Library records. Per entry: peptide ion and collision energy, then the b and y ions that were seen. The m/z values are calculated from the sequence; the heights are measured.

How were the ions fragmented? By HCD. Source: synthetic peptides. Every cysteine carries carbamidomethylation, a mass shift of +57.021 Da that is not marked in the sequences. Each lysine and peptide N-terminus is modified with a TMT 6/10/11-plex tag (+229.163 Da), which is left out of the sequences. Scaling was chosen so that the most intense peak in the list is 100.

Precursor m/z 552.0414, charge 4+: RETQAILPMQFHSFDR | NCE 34
175.119	23	y1
258.161	2	b2²⁺
290.146	1	y2
331.156	24	y5²⁺
372.714	2	b4²⁺
404.690	6	y6²⁺
408.232	12	b5²⁺
437.214	7	y3
464.774	30	b6²⁺
468.720	2	y7²⁺
515.314	3	b2
521.316	100	b7²⁺
524.246	45	y4
561.306	4	b12³⁺
569.843	17	b8²⁺
582.766	11	y9²⁺
590.317	4	b13³⁺
635.363	34	b9²⁺
639.308	3	y10²⁺
661.305	27	y5
677.682	8	b15³⁺
699.392	31	b10²⁺
772.926	10	b11²⁺
808.374	16	y6
815.457	3	b5
928.541	3	b6
936.432	5	y7
1041.625	8	b7

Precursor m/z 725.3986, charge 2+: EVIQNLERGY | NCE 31
239.103	15	y2
359.213	100	b1
395.204	54	y3
458.281	85	b2
524.246	8	y4
571.365	77	b3
606.351	92	b8²⁺
634.862	23	b9²⁺
637.330	15	y5
699.424	62	b4
751.373	23	y6
813.467	69	b5
879.432	31	y7
926.551	31	b6
992.516	46	y8
1055.593	38	b7
1091.584	46	y9

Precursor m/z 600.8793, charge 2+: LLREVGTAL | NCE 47
132.102	72	y1
203.139	49	y2
304.187	1	y3
343.254	100	b1
371.245	24	b4²⁺
420.779	4	b5²⁺
449.290	11	b6²⁺
456.338	54	b2
499.813	8	b7²⁺
535.332	3	b8²⁺
612.439	3	b3
741.482	5	b4
745.420	7	y7
858.504	9	y8
897.572	3	b6
998.620	3	b7